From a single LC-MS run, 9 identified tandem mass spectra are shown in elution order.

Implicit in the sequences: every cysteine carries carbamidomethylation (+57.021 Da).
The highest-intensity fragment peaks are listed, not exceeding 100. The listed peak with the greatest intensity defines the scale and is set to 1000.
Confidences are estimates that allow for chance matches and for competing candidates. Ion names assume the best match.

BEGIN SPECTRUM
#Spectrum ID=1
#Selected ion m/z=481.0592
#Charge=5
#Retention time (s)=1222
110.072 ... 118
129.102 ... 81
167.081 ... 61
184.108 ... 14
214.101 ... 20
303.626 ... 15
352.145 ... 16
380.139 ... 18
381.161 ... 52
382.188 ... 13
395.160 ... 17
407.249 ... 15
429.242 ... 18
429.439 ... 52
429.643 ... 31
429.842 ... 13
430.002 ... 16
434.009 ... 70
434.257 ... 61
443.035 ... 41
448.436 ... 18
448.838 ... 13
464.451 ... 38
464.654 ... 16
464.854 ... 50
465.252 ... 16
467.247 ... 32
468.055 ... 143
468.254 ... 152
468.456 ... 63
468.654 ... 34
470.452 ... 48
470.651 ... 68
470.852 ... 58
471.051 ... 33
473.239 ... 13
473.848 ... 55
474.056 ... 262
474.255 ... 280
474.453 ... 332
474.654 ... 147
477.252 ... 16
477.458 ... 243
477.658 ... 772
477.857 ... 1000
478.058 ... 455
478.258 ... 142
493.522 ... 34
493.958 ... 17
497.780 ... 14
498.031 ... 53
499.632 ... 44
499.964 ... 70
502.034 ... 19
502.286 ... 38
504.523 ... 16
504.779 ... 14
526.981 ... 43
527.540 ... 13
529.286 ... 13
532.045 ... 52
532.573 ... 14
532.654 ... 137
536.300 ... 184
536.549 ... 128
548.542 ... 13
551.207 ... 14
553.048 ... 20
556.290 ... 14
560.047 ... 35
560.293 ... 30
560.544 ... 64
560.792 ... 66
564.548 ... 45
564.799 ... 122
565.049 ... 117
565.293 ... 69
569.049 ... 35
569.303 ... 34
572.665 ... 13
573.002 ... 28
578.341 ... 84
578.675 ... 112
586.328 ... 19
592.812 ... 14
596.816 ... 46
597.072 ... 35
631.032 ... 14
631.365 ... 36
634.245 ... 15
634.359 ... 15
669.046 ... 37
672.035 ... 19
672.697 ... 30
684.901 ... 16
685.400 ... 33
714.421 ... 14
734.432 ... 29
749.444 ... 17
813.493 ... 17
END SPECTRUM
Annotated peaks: 110.072: imm H, 129.102: y1-H2O, 380.139: b3-NH3, 395.160: b7-NH3^2, 407.249: y7^2, 429.242: y18^5, 477.458: precursor-H2O^5, 477.658: precursor-NH3^5, 477.857: precursor-NH3^5 isotope, 478.058: precursor-NH3^5 2nd isotope, 478.258: precursor-NH3^5 3rd isotope, 499.632: y12^3, 499.964: y12^3 isotope, 532.654: y13^3, 551.207: b5-NH3, 569.303: y5-NH3, 578.341: y14^3, 578.675: y14^3 isotope, 586.328: y5, 631.032: y16^3, 669.046: y17^3, 714.421: y6, 813.493: y7
Candidate peptides:
1) QMHNGTHVVRHYKVKREGPK [fairly confident, 90%]

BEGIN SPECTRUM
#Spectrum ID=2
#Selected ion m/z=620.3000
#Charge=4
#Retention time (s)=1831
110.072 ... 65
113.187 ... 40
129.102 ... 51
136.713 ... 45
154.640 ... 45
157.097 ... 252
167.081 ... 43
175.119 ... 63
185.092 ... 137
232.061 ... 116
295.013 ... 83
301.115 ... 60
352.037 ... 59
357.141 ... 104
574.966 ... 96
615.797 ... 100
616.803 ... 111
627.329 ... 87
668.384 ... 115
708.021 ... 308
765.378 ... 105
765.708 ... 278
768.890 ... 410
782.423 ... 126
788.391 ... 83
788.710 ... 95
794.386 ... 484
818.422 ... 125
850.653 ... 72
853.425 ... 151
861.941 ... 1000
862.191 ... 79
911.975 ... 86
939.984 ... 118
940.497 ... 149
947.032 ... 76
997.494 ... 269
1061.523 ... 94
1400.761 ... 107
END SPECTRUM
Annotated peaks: 110.072: imm H, 157.097: a2, 167.081: b2-H2O, 175.119: y1, 185.092: b2, 301.115: internal-GDGA, 357.141: b4, 574.966: y15^3, 615.797: precursor-H2O^4, 668.384: y6, 708.021: y20^3, 765.378: y22^3, 765.708: y22^3 isotope, 768.890: y13^2, 782.423: y7, 794.386: y23^3, 818.422: y14^2, 853.425: y15-NH3^2, 861.941: y15^2, 939.984: y17^2, 997.494: y18^2, 1061.523: y20^2
Candidate peptides:
1) PSGDGADGVSVTTRQMHNGTHVVR [fairly confident, 90%]

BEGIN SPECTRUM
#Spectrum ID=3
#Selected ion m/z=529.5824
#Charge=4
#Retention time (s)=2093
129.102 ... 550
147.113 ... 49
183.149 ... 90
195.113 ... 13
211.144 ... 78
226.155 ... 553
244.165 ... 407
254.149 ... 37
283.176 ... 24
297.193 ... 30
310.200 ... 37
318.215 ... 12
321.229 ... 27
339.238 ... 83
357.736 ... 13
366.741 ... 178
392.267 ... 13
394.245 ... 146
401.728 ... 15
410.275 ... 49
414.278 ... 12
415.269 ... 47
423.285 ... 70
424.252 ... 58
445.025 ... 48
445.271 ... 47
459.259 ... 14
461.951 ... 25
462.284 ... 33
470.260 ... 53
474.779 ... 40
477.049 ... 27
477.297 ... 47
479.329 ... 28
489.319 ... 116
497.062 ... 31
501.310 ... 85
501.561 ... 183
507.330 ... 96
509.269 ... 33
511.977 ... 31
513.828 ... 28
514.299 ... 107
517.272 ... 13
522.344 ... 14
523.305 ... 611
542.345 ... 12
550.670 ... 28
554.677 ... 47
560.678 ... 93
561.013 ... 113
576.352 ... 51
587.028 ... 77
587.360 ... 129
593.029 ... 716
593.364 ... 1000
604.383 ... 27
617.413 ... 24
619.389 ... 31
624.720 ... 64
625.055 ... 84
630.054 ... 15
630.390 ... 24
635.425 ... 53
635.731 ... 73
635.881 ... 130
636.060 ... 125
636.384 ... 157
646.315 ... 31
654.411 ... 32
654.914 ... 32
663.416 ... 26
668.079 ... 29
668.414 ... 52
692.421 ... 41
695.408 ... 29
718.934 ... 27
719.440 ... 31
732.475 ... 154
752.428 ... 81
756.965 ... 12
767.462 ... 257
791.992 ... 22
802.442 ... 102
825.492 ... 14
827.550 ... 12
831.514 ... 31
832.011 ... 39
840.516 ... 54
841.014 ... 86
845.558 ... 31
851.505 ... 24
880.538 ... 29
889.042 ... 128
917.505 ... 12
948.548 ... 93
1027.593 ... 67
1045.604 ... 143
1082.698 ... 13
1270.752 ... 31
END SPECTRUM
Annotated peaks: 129.102: y1-H2O, 147.113: y1, 183.149: a2, 195.113: internal-PP, 211.144: b2, 226.155: y2-H2O, 244.165: y2, 254.149: internal-PVG, 283.176: internal-GPK, 297.193: internal-PAK, 321.229: b3-H2O, 339.238: b3, 357.736: b7-H2O^2, 366.741: b7^2, 394.245: internal-KPPA, 410.275: internal-PAKL, 414.278: b8-H2O^2, 423.285: b8^2, 424.252: y12^3, 445.025: y17^4, 445.271: y17^4 isotope, 461.951: y13^3, 462.284: y13^3 isotope, 470.260: y4, 474.779: y9^2, 477.049: y18^4, 477.297: y18^4 isotope, 501.310: y19^4, 501.561: y19^4 isotope, 507.330: internal-PPAKL, 514.299: y10-H2O^2, 523.305: y10^2, 560.678: y16^3, 561.013: y16^3 isotope, 576.352: internal-PKPPVG, 587.360: y11^2, 593.029: y17^3, 593.364: y17^3 isotope, 604.383: b6, 619.389: internal-PKPPAK, 624.720: b18^3, 625.055: b18^3 isotope, 635.425: internal-PAKLPK, 635.731: y18^3, 635.881: y12^2, 636.060: y18^3 isotope, 636.384: y12^2 isotope, 668.079: y19^3, 668.414: y19^3 isotope, 692.421: y13^2, 695.408: y6, 732.475: b7, 752.428: y7, 791.992: y15^2, 827.550: b8-H2O, 831.514: y16-H2O^2, 832.011: y16-NH3^2, 840.516: y16^2, 841.014: y16^2 isotope, 845.558: b8, 851.505: y8, 889.042: y17^2, 948.548: y9, 1027.593: y10-H2O, 1045.604: y10, 1270.752: y12
Candidate peptides:
1) LPKPPAKLPKPPVGPKPEPK [confident, 99%]

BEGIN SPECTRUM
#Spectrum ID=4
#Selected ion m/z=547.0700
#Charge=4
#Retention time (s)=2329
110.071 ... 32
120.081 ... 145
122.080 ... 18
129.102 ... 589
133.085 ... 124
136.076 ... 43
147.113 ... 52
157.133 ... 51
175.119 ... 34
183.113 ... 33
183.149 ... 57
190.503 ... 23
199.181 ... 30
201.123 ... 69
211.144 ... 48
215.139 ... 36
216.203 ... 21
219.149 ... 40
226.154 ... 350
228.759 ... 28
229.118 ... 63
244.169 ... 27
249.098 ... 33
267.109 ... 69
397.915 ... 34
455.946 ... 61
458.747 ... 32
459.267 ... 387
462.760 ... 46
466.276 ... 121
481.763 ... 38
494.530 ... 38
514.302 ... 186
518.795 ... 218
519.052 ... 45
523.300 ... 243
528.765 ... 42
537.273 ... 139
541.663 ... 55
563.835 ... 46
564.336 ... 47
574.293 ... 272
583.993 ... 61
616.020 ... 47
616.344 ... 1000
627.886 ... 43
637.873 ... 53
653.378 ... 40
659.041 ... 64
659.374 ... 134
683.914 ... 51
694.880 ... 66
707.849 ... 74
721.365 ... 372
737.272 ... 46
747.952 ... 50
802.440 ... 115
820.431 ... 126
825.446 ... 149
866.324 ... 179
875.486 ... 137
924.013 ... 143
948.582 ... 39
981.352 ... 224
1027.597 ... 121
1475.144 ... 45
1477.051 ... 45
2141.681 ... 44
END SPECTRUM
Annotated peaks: 120.081: imm F, 175.119: y1, 183.149: a2, 211.144: b2, 226.154: internal-PK, 455.946: b13^3, 459.267: y5, 494.530: y19^4, 518.795: y20^4, 574.293: y6, 583.993: y17^3, 616.344: y18^3, 659.041: y19^3, 659.374: y19^3 isotope, 721.365: y7, 820.431: y8, 875.486: y17^2, 924.013: y18^2
Candidate peptides:
1) LPKPPVGPKPEPKVFN[Deamidated]GGLGR [fairly confident, 90%]

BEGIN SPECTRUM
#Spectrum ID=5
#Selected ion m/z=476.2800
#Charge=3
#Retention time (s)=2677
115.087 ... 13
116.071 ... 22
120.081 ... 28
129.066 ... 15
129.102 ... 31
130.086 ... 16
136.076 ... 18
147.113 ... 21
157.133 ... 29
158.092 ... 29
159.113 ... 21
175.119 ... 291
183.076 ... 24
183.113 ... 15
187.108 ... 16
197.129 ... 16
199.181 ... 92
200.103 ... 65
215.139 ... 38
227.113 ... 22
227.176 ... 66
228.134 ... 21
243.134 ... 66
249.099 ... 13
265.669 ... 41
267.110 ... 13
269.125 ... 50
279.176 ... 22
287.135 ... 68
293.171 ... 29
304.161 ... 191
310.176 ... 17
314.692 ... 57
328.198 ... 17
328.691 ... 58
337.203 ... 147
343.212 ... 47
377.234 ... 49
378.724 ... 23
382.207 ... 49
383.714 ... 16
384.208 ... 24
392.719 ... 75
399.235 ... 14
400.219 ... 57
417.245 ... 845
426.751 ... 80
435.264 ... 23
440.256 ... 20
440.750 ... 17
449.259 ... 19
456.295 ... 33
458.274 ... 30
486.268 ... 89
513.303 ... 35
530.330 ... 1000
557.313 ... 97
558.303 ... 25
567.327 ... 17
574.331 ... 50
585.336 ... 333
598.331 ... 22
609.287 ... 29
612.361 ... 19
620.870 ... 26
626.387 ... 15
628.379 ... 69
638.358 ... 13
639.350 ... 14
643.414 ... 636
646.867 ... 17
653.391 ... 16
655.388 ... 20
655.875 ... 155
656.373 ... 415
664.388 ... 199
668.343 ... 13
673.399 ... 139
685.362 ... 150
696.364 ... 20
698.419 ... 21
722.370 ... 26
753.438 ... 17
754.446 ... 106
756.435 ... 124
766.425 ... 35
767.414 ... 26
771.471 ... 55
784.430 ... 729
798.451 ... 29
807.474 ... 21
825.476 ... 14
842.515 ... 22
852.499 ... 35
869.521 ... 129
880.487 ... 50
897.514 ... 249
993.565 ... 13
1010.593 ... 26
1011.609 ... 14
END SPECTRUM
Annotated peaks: 158.092: y1-NH3, 159.113: a2, 175.119: y1, 187.108: b2, 199.181: internal-LL-CO, 200.103: internal-AQ, 215.139: internal-LE-CO, 227.176: internal-LL, 243.134: internal-LE, 265.669: y4^2, 287.135: y2-NH3, 293.171: b5^2, 304.161: y2, 328.691: b6^2, 343.212: b3, 377.234: y6-H2O^2, 383.714: b7-H2O^2, 384.208: b7-NH3^2, 392.719: b7^2, 399.235: y3-H2O, 400.219: y3-NH3, 417.245: y3, 440.256: b8-H2O^2, 440.750: b8-NH3^2, 449.259: b8^2, 456.295: b4, 486.268: internal-SRLE, 513.303: y4-NH3, 530.330: y4, 567.327: b5-H2O, 585.336: b5, 612.361: y10-NH3^2, 620.870: y10^2, 626.387: y5-NH3, 628.379: a6, 638.358: b6-H2O, 639.350: b6-NH3, 643.414: y5, 655.388: y11-H2O^2, 655.875: y11-NH3^2, 656.373: b6, 664.388: y11^2, 754.446: y6-NH3, 756.435: a7, 766.425: b7-H2O, 771.471: y6, 784.430: b7, 825.476: y7-NH3, 842.515: y7, 869.521: a8, 880.487: b8-NH3, 897.514: b8, 993.565: b9-NH3, 1010.593: b9
Candidate peptides:
1) VSRLEAQLLLER [fairly confident, 90%]

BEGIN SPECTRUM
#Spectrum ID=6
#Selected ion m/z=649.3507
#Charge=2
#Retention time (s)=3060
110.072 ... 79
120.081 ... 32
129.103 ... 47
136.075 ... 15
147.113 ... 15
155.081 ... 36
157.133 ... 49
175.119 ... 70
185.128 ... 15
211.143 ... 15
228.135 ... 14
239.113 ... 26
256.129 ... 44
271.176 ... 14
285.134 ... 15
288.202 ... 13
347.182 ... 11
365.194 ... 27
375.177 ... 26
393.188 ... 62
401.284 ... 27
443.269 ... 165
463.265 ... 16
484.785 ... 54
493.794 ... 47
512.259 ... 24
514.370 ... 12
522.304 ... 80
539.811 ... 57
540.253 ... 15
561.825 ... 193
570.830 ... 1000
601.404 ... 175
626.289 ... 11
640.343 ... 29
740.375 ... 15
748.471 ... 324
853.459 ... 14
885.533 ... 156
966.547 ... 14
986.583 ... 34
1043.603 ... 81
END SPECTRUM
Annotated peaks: 110.072: imm H, 120.081: imm F, 155.081: internal-PG, 175.119: y1, 239.113: internal-TH, 256.129: internal-PGT, 271.176: y2-NH3, 285.134: internal-HF, 288.202: y2, 393.188: internal-PGTH, 401.284: y3, 443.269: y7^2, 484.785: y8-H2O^2, 493.794: y8^2, 514.370: y4, 522.304: y9^2, 561.825: y10-H2O^2, 570.830: y10^2, 601.404: y5, 640.343: precursor-H2O^2, 748.471: y6, 885.533: y7, 986.583: y8, 1043.603: y9
Candidate peptides:
1) [Acetyl]-DPGTHFSLILR [confident, 99%]

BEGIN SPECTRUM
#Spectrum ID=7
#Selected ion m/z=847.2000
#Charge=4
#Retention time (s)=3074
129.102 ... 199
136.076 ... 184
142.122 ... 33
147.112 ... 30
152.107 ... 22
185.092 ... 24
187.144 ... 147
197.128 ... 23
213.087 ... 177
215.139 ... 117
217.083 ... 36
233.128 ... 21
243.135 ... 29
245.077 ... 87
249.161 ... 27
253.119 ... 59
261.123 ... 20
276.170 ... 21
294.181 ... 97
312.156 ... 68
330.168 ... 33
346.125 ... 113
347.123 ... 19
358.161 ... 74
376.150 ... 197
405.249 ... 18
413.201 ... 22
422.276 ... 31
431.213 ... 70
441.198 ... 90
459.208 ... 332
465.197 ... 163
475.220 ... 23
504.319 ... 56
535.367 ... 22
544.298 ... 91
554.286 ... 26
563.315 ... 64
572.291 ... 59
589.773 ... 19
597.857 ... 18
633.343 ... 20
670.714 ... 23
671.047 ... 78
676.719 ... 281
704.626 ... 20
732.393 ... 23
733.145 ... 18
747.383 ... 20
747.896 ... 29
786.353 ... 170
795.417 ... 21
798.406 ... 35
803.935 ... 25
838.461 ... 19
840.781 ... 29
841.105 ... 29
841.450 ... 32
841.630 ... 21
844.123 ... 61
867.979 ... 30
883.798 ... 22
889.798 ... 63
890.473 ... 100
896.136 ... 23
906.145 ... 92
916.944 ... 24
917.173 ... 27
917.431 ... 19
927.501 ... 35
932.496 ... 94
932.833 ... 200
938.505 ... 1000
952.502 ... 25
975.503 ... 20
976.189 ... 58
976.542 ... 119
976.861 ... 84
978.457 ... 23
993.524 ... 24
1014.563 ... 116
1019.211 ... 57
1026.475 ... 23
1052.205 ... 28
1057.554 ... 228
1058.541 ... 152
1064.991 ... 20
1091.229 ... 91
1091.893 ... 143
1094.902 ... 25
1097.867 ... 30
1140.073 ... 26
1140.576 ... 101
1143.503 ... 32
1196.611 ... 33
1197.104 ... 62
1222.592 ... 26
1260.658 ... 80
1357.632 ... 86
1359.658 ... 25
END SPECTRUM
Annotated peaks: 129.102: y1-H2O, 147.112: y1, 187.144: a2, 197.128: b2-H2O, 215.139: b2, 276.170: y2-H2O, 294.181: y2, 312.156: b3-H2O, 330.168: b3, 405.249: y3-NH3, 422.276: y3, 431.213: a4, 441.198: b4-H2O, 459.208: b4, 535.367: y4, 544.298: a5, 554.286: b5-H2O, 572.291: b5, 1357.632: b12
Candidate peptides:
1) LTDEIPWGSSRDPGTHFSLILRDQEIKFK [fairly confident, 90%]

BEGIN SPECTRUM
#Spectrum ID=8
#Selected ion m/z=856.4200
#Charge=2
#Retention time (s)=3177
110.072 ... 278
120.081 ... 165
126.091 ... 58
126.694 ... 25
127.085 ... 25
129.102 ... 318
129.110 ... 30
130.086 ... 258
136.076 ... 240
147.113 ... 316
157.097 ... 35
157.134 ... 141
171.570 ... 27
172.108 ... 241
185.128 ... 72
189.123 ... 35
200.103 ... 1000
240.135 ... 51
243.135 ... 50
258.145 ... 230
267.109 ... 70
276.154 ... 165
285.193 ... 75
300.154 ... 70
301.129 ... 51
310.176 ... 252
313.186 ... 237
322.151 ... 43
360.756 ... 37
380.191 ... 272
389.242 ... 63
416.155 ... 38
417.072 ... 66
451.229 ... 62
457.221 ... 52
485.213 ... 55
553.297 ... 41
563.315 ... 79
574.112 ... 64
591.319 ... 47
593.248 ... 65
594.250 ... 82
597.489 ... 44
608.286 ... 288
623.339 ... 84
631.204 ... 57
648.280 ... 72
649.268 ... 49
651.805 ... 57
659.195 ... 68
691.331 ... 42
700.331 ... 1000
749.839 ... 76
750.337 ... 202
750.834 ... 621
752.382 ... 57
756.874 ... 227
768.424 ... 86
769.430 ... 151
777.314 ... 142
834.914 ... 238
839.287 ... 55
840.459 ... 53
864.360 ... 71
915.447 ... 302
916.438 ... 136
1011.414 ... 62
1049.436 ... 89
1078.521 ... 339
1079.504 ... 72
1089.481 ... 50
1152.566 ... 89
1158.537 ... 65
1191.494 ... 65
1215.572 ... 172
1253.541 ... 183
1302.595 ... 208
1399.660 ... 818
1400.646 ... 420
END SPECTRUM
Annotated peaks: 110.072: imm H, 120.081: imm F, 129.102: y1-H2O, 130.086: y1-NH3, 136.076: imm Y, 147.113: y1, 172.108: a2, 200.103: b2, 243.135: internal-LE, 258.145: y2-H2O, 276.154: y2, 285.193: a3, 301.129: internal-HY, 313.186: b3, 322.151: internal-PSH, 389.242: y3, 485.213: internal-PSHY, 608.286: y9^2, 623.339: y5, 648.280: internal-PSHYY, 651.805: y10^2, 691.331: y11-H2O^2, 700.331: y11^2, 752.382: y6, 756.874: y12^2, 915.447: y7, 1078.521: y8, 1089.481: b9, 1158.537: b10-H2O, 1215.572: y9, 1302.595: y10, 1399.660: y11
Candidate peptides:
1) [Carbamyl]-GVLPSHYYESFLEK [confident, 99%]

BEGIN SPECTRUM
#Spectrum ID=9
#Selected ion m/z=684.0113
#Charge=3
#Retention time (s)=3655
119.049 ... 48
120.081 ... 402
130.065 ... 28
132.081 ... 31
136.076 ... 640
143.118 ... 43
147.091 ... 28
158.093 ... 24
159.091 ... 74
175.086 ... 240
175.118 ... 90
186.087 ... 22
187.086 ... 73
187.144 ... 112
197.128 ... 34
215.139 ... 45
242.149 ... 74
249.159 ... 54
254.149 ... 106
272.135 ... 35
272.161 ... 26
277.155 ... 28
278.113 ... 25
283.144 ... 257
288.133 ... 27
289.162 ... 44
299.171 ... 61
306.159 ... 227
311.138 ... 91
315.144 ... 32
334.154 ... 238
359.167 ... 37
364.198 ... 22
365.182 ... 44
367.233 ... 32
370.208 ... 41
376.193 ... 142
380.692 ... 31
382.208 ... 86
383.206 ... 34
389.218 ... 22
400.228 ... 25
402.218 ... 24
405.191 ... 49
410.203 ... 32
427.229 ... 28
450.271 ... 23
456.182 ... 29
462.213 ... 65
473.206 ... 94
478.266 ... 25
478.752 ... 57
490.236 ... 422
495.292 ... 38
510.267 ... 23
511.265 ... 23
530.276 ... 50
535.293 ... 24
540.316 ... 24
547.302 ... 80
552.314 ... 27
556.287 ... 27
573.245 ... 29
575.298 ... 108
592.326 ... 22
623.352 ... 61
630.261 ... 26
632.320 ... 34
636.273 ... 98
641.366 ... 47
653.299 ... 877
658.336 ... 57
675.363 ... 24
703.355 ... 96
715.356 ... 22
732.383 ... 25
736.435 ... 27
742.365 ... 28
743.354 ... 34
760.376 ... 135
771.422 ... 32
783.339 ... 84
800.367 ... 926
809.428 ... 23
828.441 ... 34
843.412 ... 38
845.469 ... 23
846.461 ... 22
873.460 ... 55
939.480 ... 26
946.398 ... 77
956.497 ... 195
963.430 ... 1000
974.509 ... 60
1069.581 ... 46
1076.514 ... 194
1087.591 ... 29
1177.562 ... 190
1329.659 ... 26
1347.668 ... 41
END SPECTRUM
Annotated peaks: 120.081: imm F, 136.076: imm Y, 158.093: y1-NH3, 159.091: imm W, 175.118: y1, 186.087: internal-QG, 187.144: internal-LT-CO, 197.128: internal-LT-H2O, 215.139: internal-LT, 242.149: internal-LQ, 249.159: internal-IY-CO, 254.149: internal-GLT-H2O, 272.135: y2-NH3, 272.161: internal-GLT, 277.155: internal-IY, 278.113: internal-YN, 283.144: internal-YF-CO, 289.162: y2, 299.171: internal-GLQ, 306.159: a2, 311.138: internal-YF, 315.144: internal-WAG, 334.154: b2, 359.167: y3-NH3, 370.208: internal-AGLQ, 376.193: y3, 405.191: b3, 462.213: b4, 473.206: y4-NH3, 490.236: y4, 547.302: a5, 575.298: b5, 636.273: y5-NH3, 653.299: y5, 675.363: a6, 703.355: b6, 732.383: a7, 742.365: b7-H2O, 743.354: b7-NH3, 760.376: b7, 783.339: y6-NH3, 800.367: y6, 845.469: a8, 873.460: b8, 946.398: y7-NH3, 956.497: b9-H2O, 963.430: y7, 974.509: b9, 1069.581: b10-H2O, 1076.514: y8, 1087.591: b10, 1177.562: y9, 1329.659: y11-H2O, 1347.668: y11
Candidate peptides:
1) FWAGLQGLTIYFYNSNR [confident, 99%]

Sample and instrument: The origin of the sample is Homo sapiens. The digestion used trypsin. Fragmentation type: HCD.